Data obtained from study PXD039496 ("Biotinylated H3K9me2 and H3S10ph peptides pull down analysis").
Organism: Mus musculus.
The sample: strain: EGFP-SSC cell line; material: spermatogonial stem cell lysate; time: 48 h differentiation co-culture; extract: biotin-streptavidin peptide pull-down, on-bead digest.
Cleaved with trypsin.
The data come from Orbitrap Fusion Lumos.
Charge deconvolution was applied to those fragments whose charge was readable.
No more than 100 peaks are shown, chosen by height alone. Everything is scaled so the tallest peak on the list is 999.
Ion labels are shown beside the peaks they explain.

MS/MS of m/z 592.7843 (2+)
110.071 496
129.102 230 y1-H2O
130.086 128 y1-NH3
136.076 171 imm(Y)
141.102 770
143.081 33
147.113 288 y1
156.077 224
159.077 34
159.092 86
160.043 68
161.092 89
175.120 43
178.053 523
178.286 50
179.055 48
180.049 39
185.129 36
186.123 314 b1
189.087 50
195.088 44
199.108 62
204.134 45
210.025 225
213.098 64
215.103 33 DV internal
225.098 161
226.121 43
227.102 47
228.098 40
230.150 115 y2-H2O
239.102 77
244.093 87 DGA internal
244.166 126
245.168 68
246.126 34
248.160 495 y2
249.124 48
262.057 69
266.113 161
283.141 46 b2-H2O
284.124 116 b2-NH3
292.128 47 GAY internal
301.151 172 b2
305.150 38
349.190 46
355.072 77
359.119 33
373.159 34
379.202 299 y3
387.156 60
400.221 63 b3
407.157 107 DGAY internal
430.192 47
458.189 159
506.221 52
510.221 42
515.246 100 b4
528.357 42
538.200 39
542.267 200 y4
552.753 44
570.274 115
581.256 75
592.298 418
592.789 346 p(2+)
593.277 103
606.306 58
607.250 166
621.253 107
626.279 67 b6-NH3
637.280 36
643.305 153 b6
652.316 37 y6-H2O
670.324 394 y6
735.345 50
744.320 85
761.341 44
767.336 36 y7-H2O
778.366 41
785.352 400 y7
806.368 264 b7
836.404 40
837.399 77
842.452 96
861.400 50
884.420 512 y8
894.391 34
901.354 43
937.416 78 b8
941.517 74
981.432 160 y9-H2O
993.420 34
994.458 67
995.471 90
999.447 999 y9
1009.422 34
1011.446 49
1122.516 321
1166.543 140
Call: (cam)-KDVDGAYMTK (0.90)
PTMs: carbamidomethylation on the N-terminus
Molecular formula: C50H81N13O18S
Precursor mass error: -0.2 ppm
Bonds covered: 8 of 9
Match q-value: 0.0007
Observed mass: 1183.554 Da
Order taken from the database: G5-A6